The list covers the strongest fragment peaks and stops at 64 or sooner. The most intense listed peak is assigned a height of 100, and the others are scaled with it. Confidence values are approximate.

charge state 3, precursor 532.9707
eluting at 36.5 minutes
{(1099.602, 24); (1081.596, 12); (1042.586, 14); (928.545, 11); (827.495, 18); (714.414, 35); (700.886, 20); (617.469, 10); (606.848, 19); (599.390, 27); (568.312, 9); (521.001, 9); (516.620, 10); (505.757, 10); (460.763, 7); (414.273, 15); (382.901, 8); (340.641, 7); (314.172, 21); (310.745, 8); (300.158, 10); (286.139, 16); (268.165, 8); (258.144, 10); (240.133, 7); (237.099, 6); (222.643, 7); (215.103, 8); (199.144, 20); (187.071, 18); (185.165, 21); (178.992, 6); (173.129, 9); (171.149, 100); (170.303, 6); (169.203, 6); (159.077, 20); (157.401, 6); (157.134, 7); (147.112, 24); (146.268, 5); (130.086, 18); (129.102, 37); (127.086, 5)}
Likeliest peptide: VVDALGNTIDGKGPLK (99%)
Mods: none | Formula: C70H121N19O23 | Matched intensity: 69% | From protein: ATP synthase subunit alpha, mitochondrial-like (LOC103521981, A0A3Q0JIG8) | Protein positions: 56-71 | Taxon: Diaphorina citri | Precursor neutral mass: 1595.890 Da
Peaks accounted for: [(129.102, "y1-H2O"), (130.086, "y1-NH3"), (147.112, "y1"), (159.077, "int(DA-CO)"), (171.149, "a2"), (187.071, "int(DA)"), (199.144, "b2"), (215.103, "int(VD)"), (268.165, "int(GPL)"), (286.139, "int(VDA)"), (314.172, "b3"), (414.273, "y4"), (599.390, "y6"), (606.848, "y12++"), (714.414, "y7"), (827.495, "y8"), (928.545, "y9"), (1042.586, "y10"), (1081.596, "y11-H2O"), (1099.602, "y11")]

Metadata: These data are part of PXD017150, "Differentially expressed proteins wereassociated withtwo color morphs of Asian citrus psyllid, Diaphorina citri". Source species: Diaphorina citri. Enzyme: trypsin. For these measurements the instrument was Q Exactive.